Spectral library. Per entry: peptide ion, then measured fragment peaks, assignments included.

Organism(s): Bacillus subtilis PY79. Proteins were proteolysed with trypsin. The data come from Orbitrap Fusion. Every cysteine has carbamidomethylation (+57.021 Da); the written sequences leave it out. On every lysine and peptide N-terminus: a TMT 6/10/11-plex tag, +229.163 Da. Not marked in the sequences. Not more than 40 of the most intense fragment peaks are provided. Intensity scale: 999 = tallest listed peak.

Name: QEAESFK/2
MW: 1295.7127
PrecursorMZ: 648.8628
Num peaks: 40
136.076 28
176.160 47
178.231 28
188.160 34
230.171 334 intact tag
248.182 59
258.109 32
259.266 999
330.235 35 a1
358.230 50 b1
363.131 34
376.277 244 y1
447.315 66
473.331 31
475.346 31
487.274 72 b2
488.243 48
491.305 34
523.347 35 y2
544.368 207
558.311 39 b3
595.290 57
608.280 56
610.379 64 y3
616.795 82
640.347 37
687.355 59 b4
739.425 30 y4
742.271 37
774.387 55 b5
810.460 56 y5
815.451 43
939.497 62 y6
1027.447 47
1031.445 40
1057.428 58
1067.562 35
1074.449 43
1121.571 62
1138.594 345
Assignment confidence: confident

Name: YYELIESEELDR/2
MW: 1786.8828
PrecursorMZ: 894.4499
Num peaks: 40
136.076 66 immonium Y
175.119 176 y1
176.160 43
178.236 88
188.160 55
230.170 363 intact tag
259.267 999
365.239 76 a1
376.276 160
393.235 71 b1
403.230 38 y3
459.314 63
477.325 53
489.361 64
542.173 48
548.361 35
556.299 50 b2
657.347 44 a3
685.341 161 b3
699.261 45
714.401 56
722.883 33
748.348 58 y6
792.433 67
798.427 141 b4
813.467 38
905.519 39
911.520 37 b5
985.564 39
1020.540 64
1040.554 41 b6
1142.468 47
1257.493 49
1396.679 38
1473.693 38
1570.693 45
1613.750 52
1630.771 139
1630.819 110
1745.844 225
Assignment confidence: confident